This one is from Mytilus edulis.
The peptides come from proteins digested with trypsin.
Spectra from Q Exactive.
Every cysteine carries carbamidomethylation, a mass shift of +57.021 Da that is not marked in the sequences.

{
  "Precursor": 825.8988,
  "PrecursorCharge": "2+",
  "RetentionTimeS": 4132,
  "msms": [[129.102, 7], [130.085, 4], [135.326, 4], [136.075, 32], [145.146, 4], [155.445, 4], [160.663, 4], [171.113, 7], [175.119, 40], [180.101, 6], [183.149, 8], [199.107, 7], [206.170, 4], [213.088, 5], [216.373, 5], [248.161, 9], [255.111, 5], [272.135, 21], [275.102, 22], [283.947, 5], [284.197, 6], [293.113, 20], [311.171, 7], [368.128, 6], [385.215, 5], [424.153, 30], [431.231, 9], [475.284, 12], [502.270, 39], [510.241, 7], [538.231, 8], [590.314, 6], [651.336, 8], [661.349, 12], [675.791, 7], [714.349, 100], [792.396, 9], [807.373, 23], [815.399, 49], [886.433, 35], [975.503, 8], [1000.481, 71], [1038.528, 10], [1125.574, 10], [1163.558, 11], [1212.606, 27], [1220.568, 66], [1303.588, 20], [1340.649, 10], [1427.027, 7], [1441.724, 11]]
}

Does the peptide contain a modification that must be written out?
Yes, specifically oxidation on M4.

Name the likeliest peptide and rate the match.
IGIM(ox)GYNATPDNVNR [99%]

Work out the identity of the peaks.
136.075 -> immonium Y, 171.113 -> b2, 175.119 -> y1, 199.107 -> internal-TP, 213.088 -> internal-PD, 272.135 -> y2-NH3, 284.197 -> b3, 368.128 -> internal-M(ox)GY, 431.231 -> b4, 502.270 -> y4, 675.791 -> y12-NH3++, 714.349 -> y6, 815.399 -> y7, 886.433 -> y8, 1000.481 -> y9, 1163.558 -> y10, 1220.568 -> y11

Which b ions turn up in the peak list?
b2, b3 and b4.